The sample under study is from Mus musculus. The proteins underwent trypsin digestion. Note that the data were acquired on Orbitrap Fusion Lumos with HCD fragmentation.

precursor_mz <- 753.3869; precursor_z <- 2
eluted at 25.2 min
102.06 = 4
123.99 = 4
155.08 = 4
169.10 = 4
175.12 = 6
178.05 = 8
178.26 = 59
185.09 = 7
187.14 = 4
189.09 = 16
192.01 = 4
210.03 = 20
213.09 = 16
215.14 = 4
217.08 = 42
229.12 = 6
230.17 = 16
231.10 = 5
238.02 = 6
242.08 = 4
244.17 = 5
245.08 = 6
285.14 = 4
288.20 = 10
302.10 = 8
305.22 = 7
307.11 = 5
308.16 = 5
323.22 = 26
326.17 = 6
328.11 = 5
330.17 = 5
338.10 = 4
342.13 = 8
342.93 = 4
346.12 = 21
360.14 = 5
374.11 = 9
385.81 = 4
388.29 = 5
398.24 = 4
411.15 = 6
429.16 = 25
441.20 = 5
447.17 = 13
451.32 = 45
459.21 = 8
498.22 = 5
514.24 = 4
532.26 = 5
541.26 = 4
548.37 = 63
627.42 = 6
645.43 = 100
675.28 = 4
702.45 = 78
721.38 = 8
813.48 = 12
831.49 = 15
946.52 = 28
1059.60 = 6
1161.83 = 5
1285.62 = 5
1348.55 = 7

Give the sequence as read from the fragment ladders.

The precursor at m/z 753.3869, charge 2+, has a neutral mass of 1504.759 Da.

Stepping through the y ions from the C-terminus, beginning from water plus a proton (19.018):
y1 451.32: +432.30 = K(+304.21)
y2 548.37: +97.05 = P
y3 645.43: +97.06 = P
y4 702.45: +57.02 = G
y5 831.49: +129.04 = E
y6 946.52: +115.03 = D
y7 1059.60: +113.08 = L/I
The last y ion falls 446.17 short of MH+, which corresponds to a gap of unknown composition

b series (read from the N-terminus; start 1.007, a proton):
b2 217.08: +216.07 = perhaps D + T, or E + S (order unknown)
b3 346.12: +129.04 = E
b4 447.17: +101.05 = T
b6 675.28: +228.11 = perhaps D + L/I, or E + V, or M + P (order unknown)

Partial sequence: [216.07 Da]ETLDEGPPK(tmtpro). Any L could be I.

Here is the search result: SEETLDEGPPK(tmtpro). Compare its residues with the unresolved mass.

SE weighs 216.075, for the gap of 216.07.
Calculated mass 1504.758 Da; observed 1504.759 Da.

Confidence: near certain, 99%
Labelled peaks:
ion	m/z
y3	645.43
y4	702.45
y2	548.37
y1	451.32
b2	217.08
y6	946.52
b4-18	429.16
b3	346.12
a2	189.09
ET-18 internal	213.09
y5	831.49
b4	447.17
y5-18	813.48
DEG internal	302.10
EET-18 internal	342.13
ETLD internal	459.21
whole tag	305.22
y7	1059.60
DE internal	245.08
y3-18	627.42
LD internal	229.12
ET internal	231.10
EET internal	360.14
b3-18	328.11
TLD internal	330.17
TL-28 internal	187.14
b6	675.28
TL internal	215.14
imm E	102.06
GP internal	155.08